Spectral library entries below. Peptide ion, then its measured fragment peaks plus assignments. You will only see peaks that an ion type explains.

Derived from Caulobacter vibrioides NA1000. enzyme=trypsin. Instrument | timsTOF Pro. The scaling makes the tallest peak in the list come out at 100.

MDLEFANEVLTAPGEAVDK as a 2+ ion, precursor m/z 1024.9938
<peaks>
> [262.1407] 6 = y2
> [277.1192] 2 = internal EF
> [333.1567] 5 = internal FAN
> [360.1581] 7 = b3
> [361.2050] 6 = y3
> [432.2404] 4 = y4
> [489.2031] 19 = b4
> [608.2740] 14 = a5
> [618.3104] 8 = y6
> [636.2780] 6 = b5
> [679.3149] 4 = a6
> [707.3113] 23 = b6
> [715.3624] 100 = y7
> [786.4005] 49 = y8
> [804.3300] 4 = b7-NH3
> [821.3449] 3 = b7
> [887.4513] 25 = y9
> [933.3705] 6 = b8-NH3
> [934.3773] 6 = b8-NH3 M+1
> [950.3890] 10 = b8
> [1000.5325] 32 = y10
> [1031.4473] 2 = b9-H2O
> [1032.4186] 6 = b9-NH3
> [1049.4680] 24 = b9
> [1099.6078] 7 = y11
> [1144.5337] 4 = b10-H2O
> [1145.5156] 5 = b10-NH3
> [1228.6515] 7 = y12
> [1263.5999] 3 = b11
> [1316.6001] 6 = b12-H2O
> [1317.6154] 7 = b12-NH3
> [1334.6292] 4 = b12
> [1413.7352] 5 = y14
> [1560.7887] 5 = y15
</peaks>
Match probability: 0.99

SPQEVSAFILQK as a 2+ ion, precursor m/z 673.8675
<peaks>
> [226.1196] 3 = internal PQ
> [240.0983] 2 = internal QE-H2O
> [242.1505] 2 = internal LQ
> [258.1079] 3 = internal QE
> [258.1433] 6 = y2-NH3
> [275.1711] 7 = y2
> [295.1382] 2 = b3-H2O
> [313.1502] 12 = b3
> [355.1617] 13 = internal PQE
> [388.2554] 21 = y3
> [414.1976] 4 = a4
> [419.2313] 3 = internal SAFI
> [424.1814] 5 = b4-H2O
> [442.1939] 49 = b4
> [454.2308] 12 = internal PQEV
> [501.3371] 8 = y4
> [513.2670] 12 = a5
> [523.2503] 4 = b5-H2O
> [541.2609] 31 = b5
> [610.2787] 6 = b6-H2O
> [628.2939] 12 = b6
> [648.4081] 28 = y5
> [664.8633] 11 = p-H2O++
> [681.3188] 9 = b7-H2O
> [699.3302] 5 = b7
> [702.4136] 2 = y6-NH3
> [719.4457] 25 = y6
> [789.4495] 4 = y7-NH3
> [806.4760] 69 = y7
> [828.3890] 6 = b8-H2O
> [846.3961] 14 = b8
> [905.5517] 20 = y8
> [959.4843] 13 = b9
> [1016.5748] 5 = y9-H2O
> [1034.5881] 32 = y9
> [1072.5751] 5 = b10
> [1144.6335] 25 = y10-H2O
> [1162.6494] 28 = y10
> [1200.6322] 3 = b11
> [1242.6713] 11 = y11-NH3
> [1259.7008] 56 = y11
> [1346.7323] 100 = p
</peaks>
Match probability: 0.99